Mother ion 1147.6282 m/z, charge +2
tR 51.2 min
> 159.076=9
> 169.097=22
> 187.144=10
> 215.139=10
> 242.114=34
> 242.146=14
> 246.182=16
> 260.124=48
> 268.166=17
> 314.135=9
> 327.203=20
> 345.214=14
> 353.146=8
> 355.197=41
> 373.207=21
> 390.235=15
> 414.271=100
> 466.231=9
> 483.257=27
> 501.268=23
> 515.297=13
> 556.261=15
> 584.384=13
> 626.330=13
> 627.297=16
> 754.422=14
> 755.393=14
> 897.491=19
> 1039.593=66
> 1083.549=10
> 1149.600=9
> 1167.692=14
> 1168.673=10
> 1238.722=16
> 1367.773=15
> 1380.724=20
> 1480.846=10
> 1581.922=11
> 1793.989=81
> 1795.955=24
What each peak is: y2 at 246.182; y4 at 414.271; y6 at 584.384; y10 at 1039.593; y11 at 1167.692; y12 at 1238.722; y13 at 1367.773; y14 at 1480.846; y15 at 1581.922; y17 at 1793.989; y17^2+ at 897.491; b2 at 159.076; b3 at 260.124; b4 at 373.207; b5 at 501.268; b3-H2O at 242.114; b4-H2O at 355.197; b5-H2O at 483.257; a4 at 345.214; internal-PA at 169.097; internal-TL-CO at 187.144; internal-TL at 215.139; internal-GLP at 268.166; internal-PDT at 314.135; internal-KPT at 327.203; internal-PDTLE at 556.261; internal-PTWAGL at 626.330; internal-PDTLEA at 627.297
Match: TGTLQPDTLEAKPTWAGLPAVK - 99%
Modified residues: none | Calculated monoisotopic mass: 2293.2318 Da | Bonds covered: 13 of 21 | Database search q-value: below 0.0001 | Observed mass: 2293.242 Da | Order not fixed by the main ion series: T1-G2, P6-D7, P13-A16, G17-L18, P19-A20, V21-K22

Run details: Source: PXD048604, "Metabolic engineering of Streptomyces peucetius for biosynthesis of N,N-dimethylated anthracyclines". Species of origin: Streptomyces peucetius subsp. caesius. Enzymatic digestion was performed using trypsin. Mass spectrometer: Q Exactive HF. Fragmentation method: HCD.